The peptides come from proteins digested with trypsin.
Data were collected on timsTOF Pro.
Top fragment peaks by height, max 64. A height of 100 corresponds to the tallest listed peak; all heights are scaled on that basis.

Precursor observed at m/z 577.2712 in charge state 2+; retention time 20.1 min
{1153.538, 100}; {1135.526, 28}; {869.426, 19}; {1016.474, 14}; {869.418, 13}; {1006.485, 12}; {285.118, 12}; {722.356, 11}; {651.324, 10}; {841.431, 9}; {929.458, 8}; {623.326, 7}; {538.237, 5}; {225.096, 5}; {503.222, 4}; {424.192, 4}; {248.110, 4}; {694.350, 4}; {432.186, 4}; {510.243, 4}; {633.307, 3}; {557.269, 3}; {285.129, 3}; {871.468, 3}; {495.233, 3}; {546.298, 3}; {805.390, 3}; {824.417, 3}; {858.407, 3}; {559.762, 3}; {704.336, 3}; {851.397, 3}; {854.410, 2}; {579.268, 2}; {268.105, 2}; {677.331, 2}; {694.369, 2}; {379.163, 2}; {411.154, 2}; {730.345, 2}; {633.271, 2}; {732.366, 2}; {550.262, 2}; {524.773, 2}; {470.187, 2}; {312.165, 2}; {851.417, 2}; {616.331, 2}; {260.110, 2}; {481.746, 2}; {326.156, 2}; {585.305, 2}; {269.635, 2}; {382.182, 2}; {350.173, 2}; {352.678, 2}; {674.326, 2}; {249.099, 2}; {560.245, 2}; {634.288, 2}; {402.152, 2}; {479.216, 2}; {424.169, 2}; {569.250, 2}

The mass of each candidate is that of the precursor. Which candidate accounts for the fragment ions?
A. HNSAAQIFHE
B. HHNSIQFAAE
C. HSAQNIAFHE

Answer: C
Matched b and y ions stand at 6 for A, 2 for B and 14 for C.

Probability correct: 99%
Ion assignments: y2 +HE = 285.118, y3 +F = 432.186, y4 +A = 503.222, y6 +NI = 730.345, y7 +Q = 858.407, y8 +A = 929.458, y9 +S = 1016.474, b2 +HS = 225.096, b4 +AQ = 424.192, b5 +N = 538.237, b6 +I = 651.324, b7 +A = 722.356, b8 +F = 869.426, b9 +H = 1006.485, b6-H2O = 633.307, b6-NH3 = 634.288, b7-H2O = 704.336, b7-H2O++ = 352.678, b8-H2O = 851.417, b9-NH3++ = 495.233, a5 = 510.243, a6 = 623.326, a8 = 841.431, precursor = 1153.538